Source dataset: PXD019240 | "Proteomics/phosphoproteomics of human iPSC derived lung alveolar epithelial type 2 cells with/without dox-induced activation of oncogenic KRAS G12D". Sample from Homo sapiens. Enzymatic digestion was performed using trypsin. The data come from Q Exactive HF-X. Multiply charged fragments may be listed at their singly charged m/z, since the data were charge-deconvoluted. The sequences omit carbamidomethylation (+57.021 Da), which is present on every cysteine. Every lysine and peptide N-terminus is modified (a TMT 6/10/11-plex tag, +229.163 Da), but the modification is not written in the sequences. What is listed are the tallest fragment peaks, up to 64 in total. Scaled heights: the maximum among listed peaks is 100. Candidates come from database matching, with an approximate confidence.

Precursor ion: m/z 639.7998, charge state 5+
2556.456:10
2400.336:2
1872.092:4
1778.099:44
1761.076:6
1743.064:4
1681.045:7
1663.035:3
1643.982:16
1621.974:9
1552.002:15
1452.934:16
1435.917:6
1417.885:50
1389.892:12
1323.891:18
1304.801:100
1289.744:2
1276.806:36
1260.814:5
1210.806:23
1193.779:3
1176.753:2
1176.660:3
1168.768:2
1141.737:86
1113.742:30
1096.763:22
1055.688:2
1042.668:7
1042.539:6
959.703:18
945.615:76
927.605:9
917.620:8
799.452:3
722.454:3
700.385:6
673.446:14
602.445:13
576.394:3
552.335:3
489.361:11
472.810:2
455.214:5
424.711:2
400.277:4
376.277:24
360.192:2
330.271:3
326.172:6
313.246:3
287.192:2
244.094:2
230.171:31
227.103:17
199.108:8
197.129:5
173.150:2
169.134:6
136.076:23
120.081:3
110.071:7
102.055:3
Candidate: GISTKPVYIPEVELNHKLIK [confident]
Modified residues: only the fixed ones
Calculated monoisotopic mass: 3193.9614 Da
Explained intensity: 90%
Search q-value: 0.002
Protein: E3 ubiquitin/ISG15 ligase TRIM25 (TRIM25, Q14258)
Position in protein: 316-335
Stretches of unproven order: S3-K5
Fragment ions: 102.055 Imm-E; 110.071 Imm-H; 136.076 Imm-Y; 169.134 internal PV-28; 197.129 internal PV; 199.108 internal PE-28; 227.103 internal PE; 230.171 intact tag; 287.192 b1; 326.172 internal PEV; 360.192 internal PVY; 376.277 y1; 400.277 b2; 455.214 internal PEVE; 489.361 y2; 602.445 y3; 722.454 internal LNHK; 917.620 a5; 927.605 b5-18; 945.615 b5; 959.703 y4; 1042.668 b6; 1096.763 y5; 1113.742 a7; 1141.737 b7; 1193.779 y6-17; 1210.806 y6; 1276.806 a8; 1304.801 b8; 1323.891 y7; 1389.892 a9; 1417.885 b9; 1435.917 y8-17; 1452.934 y8; 1552.002 y9; 1643.982 b11; 1663.035 y10-18; 1681.045 y10; 1743.064 b12; 1761.076 y11-17; 1778.099 y11; 1872.092 b13